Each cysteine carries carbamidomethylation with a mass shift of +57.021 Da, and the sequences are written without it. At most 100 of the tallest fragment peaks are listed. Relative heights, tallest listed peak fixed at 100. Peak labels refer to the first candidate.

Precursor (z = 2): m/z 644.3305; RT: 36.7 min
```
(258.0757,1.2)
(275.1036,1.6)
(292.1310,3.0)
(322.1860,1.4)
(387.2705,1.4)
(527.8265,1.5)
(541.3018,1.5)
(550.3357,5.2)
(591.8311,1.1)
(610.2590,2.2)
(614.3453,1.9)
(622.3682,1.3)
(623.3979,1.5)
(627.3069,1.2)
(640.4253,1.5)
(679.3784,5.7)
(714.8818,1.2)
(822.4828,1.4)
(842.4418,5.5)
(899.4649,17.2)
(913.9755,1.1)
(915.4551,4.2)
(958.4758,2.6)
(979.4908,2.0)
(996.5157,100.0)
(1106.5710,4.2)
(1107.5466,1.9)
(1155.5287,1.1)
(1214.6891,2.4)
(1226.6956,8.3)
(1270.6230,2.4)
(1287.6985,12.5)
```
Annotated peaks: 387.2705 y3 +VLR, 550.3357 y4 +Y, 679.3784 y5 +E, 842.4418 y6 +Y, 899.4649 y7 +G, 996.5157 y8 +P, 292.1310 b2 +YQ, 979.4908 y8-NH3, 1106.5710 y9-H2O, 1107.5466 y9-NH3, 275.1036 b2-NH3
Ranking:
* YQPGYEYVLR, almost certain, 99%
PTMs: none | Calculated monoisotopic mass: 1286.6295 Da | Cleavages seen: 6 of 9 | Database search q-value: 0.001 | Organism: Chryseobacterium nematophagum | Peptide ends: one end was not made by the enzyme | Residues the ladder does not order: Y1-Q2, V8-R10

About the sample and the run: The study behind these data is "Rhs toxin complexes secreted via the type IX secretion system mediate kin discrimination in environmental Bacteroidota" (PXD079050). The biological material was derived from Chryseobacterium nematophagum. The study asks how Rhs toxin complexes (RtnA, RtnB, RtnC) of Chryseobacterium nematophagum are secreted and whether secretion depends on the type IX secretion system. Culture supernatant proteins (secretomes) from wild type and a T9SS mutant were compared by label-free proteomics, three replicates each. Sample details: material: culture supernatant (secreted proteins); time: overnight culture; extract: TCA precipitation. The protein sample was treated with trypsin for digestion. Acquisition instrument: timsTOF HT.